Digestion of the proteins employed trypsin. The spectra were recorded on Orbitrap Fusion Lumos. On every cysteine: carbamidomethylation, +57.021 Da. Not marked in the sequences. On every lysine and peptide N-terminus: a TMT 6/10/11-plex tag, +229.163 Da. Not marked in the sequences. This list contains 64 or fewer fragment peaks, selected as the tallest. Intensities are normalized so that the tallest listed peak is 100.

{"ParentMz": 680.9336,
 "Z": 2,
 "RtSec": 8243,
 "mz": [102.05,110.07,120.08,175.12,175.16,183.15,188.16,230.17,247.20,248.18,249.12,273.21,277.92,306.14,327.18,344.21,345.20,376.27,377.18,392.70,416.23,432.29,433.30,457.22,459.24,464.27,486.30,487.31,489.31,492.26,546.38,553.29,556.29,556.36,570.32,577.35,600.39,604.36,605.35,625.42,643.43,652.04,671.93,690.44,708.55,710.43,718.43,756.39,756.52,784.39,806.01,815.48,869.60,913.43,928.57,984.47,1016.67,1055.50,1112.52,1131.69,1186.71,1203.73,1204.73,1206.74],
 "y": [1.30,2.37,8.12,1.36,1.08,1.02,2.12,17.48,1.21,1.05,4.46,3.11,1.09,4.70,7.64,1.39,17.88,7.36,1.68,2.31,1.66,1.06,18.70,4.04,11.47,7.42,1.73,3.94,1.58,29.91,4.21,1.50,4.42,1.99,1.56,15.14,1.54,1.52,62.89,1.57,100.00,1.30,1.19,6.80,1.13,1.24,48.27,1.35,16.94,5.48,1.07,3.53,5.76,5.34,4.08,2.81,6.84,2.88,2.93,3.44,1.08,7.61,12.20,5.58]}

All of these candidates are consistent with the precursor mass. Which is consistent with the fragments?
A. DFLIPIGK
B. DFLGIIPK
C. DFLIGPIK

Answer: A

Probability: 0.99
Peak annotations: [(376.27, "y1"), (433.30, "y2"), (546.38, "y3"), (643.43, "y4"), (756.52, "y5"), (869.60, "y6"), (1016.67, "y7"), (345.20, "b1"), (492.26, "b2"), (605.35, "b3"), (718.43, "b4"), (815.48, "b5"), (928.57, "b6"), (625.42, "y4-H2O"), (464.27, "a2"), (577.35, "a3"), (690.44, "a4"), (671.93, "prec-H2O²⁺"), (120.08, "Imm-F"), (230.17, "whole tag")]